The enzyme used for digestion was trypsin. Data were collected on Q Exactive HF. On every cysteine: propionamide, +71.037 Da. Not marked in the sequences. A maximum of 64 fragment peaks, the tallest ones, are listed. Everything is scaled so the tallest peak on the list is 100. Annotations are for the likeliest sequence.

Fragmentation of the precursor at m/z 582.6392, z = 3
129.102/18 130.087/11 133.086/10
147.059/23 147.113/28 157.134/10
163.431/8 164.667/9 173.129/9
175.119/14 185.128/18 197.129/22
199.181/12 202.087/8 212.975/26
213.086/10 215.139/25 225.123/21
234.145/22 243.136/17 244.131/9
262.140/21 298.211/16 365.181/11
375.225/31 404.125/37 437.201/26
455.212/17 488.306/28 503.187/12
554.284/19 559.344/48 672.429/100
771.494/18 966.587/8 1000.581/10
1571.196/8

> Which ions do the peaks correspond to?
y1: 147.11
y2: 262.14
y3: 375.23
y4: 488.31
y5: 559.34
y6: 672.43
y7: 771.49
b2: 243.14
y1-H2O: 129.10
y1-NH3: 130.09
y2-H2O: 244.13
b2-H2O: 225.12
b4-H2O: 455.21
b5-H2O: 554.28
a2: 215.14
LA-CO internal: 157.13
LA internal: 185.13
LAL internal: 298.21
CND internal: 404.13

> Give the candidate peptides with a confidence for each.
ELETVCNDVLALLDK (confidence 99%)

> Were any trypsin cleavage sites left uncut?
None present.

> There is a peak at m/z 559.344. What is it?
The ion observed at m/z 559.344 is y5. It represents the last 5 residues (ALLDK), charge 1+.

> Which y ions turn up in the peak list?
y1, y2, y3, y4, y5, y6 and y7.